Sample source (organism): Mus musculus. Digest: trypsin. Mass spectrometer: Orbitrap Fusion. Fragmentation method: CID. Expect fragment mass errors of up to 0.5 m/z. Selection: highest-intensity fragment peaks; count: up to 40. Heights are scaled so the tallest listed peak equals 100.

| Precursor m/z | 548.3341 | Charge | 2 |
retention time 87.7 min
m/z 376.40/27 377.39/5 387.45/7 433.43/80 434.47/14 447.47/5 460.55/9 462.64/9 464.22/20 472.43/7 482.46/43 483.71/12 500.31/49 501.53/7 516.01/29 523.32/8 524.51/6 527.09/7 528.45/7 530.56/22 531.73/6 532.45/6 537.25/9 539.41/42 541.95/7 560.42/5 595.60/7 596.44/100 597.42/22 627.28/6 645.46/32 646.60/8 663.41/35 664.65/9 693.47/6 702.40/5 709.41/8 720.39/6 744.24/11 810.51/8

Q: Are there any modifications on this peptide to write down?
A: Yes. The peptide carries the following: a TMT 6/10/11-plex tag on K8.

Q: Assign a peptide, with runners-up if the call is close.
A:
- ATITLYGK[TMT6plex], probability 99%

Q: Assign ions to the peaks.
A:
mz,ion
376.40,y1
377.39,y1 M+1
433.43,y2
434.47,y2 M+1
500.31,b5
539.41,prec-H2O++
596.44,y3
597.42,y3 M+1
645.46,b6-H2O
646.60,b6-H2O M+1
663.41,b6
702.40,b7-H2O
709.41,y4
720.39,b7
810.51,y5

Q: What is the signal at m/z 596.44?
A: The peak at m/z 596.44 comes from y3, that is, the last 3 residues (YGK), charge 1+.

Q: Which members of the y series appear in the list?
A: y1, y2, y3, y4 and y5.